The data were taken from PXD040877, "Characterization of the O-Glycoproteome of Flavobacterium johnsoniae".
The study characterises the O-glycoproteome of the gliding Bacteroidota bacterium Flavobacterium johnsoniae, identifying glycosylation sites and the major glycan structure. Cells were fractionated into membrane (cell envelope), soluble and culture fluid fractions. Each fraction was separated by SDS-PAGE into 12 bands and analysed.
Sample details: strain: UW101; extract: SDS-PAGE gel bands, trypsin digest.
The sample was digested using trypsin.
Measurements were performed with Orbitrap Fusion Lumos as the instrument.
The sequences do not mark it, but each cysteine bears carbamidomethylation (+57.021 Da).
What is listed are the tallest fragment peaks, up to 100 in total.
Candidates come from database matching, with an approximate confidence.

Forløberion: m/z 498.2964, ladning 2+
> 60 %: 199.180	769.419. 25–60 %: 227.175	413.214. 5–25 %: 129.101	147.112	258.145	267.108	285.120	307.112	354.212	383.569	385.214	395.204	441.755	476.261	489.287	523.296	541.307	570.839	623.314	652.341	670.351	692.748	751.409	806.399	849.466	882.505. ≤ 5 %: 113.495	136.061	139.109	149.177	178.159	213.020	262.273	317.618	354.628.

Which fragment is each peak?
- 147.11: y1
- 413.21: y3
- 541.31: y4
- 670.35: y5
- 769.42: y6
- 385.21: y6^2
- 882.51: y7
- 441.76: y7^2
- 227.18: b2
- 129.10: y1-H2O
- 258.15: y2-H2O
- 395.20: y3-H2O
- 523.30: y4-H2O
- 652.34: y5-H2O
- 751.41: y6-H2O
- 199.18: a2
- 489.29: parent-H2O^2
- 267.11: internal HE

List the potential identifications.
LIVEKHEK (high)

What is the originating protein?
Pseudouridine synthase (Fjoh_0236, A5FNF2), residues 57 to 64.

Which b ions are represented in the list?
b2.

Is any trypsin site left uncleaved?
Missed cleavage count: 1; located after K5.